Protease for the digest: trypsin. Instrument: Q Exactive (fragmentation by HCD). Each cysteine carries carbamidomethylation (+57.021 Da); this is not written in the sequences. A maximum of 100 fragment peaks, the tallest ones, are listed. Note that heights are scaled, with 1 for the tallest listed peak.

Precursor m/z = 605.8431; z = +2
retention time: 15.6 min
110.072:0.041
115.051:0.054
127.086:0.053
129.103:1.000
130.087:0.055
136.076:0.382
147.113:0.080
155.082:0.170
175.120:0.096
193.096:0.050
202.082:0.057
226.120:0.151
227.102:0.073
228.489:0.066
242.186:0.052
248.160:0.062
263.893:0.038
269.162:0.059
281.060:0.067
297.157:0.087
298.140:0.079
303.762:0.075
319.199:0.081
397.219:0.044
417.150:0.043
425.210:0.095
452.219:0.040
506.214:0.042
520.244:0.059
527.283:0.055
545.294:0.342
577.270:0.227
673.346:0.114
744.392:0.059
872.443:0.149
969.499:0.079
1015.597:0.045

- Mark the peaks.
  129.103 y1-H2O, 130.087 y1-NH3, 147.113 y1, 226.120 internal-PGA, 242.186 b2, 248.160 y2, 297.157 internal-PGAA, 298.140 internal-APE, 319.199 y3, 527.283 y5-H2O, 545.294 y5, 673.346 y7, 744.392 y8, 872.443 y10, 969.499 y11

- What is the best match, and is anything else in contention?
  LKPGAAGAPEATK - near certain, 99%

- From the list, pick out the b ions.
  b2.

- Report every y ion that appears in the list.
  y1, y2, y3, y5, y7, y8, y10 and y11.